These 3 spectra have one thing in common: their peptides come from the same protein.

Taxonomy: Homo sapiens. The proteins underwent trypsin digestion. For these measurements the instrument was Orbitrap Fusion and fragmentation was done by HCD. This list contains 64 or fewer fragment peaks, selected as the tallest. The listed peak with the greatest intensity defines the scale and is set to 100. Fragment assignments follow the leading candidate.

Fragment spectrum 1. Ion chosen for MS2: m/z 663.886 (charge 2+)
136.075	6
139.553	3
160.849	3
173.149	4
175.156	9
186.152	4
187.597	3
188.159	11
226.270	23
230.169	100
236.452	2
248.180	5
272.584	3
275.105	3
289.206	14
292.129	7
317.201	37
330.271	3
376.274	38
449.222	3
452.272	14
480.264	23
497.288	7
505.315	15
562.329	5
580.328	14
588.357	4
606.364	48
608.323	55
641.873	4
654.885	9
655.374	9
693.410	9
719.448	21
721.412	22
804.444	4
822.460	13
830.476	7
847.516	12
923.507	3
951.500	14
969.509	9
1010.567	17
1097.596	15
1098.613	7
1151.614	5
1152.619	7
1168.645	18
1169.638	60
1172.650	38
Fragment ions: {"376.274": "y1 +K[TMT6plex]", "505.315": "y2 +E", "606.364": "y3 +T", "719.448": "y4 +I", "1010.567": "y6 +YQ", "317.201": "b1 +[TMT6plex]-S", "480.264": "b2 +Y", "608.323": "b3 +Q", "721.412": "b4 +I", "822.460": "b5 +T", "951.500": "b6 +E", "588.357": "y3-18", "830.476": "y5-17", "804.444": "b5-18", "289.206": "a1", "452.272": "a2", "580.328": "a3", "693.410": "a4", "654.885": "p-18(2+)", "655.374": "p-17(2+)", "292.129": "internal YQ", "136.075": "imm Y", "230.169": "intact tag"}
Proposed peptide: [TMT6plex]-SYQITEK[TMT6plex], high

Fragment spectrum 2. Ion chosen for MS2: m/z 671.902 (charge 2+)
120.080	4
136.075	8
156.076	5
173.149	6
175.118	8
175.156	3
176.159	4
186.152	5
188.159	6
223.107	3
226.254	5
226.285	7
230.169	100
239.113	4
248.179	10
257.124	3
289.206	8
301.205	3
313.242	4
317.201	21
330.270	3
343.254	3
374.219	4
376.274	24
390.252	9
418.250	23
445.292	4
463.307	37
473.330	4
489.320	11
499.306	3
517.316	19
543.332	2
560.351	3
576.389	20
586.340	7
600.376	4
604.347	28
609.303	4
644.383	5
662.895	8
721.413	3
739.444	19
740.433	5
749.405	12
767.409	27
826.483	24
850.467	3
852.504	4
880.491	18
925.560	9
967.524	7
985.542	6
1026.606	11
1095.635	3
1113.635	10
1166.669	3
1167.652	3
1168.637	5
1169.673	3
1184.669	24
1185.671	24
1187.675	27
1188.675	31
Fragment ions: {"376.274": "y1 +K[TMT6plex]", "463.307": "y2 +S", "576.389": "y3 +I", "739.444": "y4 +Y", "826.483": "y5 +S", "925.560": "y6 +V", "1026.606": "y7 +T", "317.201": "b1 +[TMT6plex]-S", "418.250": "b2 +T", "517.316": "b3 +V", "604.347": "b4 +S", "767.409": "b5 +Y", "880.491": "b6 +I", "967.524": "b7 +S", "445.292": "y2-18", "499.306": "b3-18", "586.340": "b4-18", "749.405": "b5-18", "289.206": "a1", "390.252": "a2", "489.320": "a3", "852.504": "a6", "662.895": "p-18(2+)", "136.075": "imm Y", "230.169": "intact tag"}
Proposed peptide: [TMT6plex]-STVSYISK[TMT6plex], high

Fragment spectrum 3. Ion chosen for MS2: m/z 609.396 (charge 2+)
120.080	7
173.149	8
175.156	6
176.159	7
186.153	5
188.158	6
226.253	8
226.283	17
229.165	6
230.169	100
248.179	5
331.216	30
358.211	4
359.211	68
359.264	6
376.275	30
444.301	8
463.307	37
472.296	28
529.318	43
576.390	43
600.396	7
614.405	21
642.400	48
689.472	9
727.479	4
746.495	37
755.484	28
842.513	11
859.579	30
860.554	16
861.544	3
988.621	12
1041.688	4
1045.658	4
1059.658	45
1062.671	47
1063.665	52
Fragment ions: {"376.275": "y1 +K[TMT6plex]", "463.307": "y2 +S", "576.390": "y3 +L", "689.472": "y4 +I", "746.495": "y5 +G", "859.579": "y6 +L", "359.211": "b1 +[TMT6plex]-E", "472.296": "b2 +L", "529.318": "b3 +G", "642.400": "b4 +I", "755.484": "b5 +L", "842.513": "b6 +S", "331.216": "a1", "444.301": "a2", "614.405": "a4", "600.396": "p-18(2+)", "230.169": "intact tag"}
Proposed peptide: [TMT6plex]-ELGILSK[TMT6plex], high

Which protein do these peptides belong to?
Small subunit processome component 20 homolog (UTP20, O75691).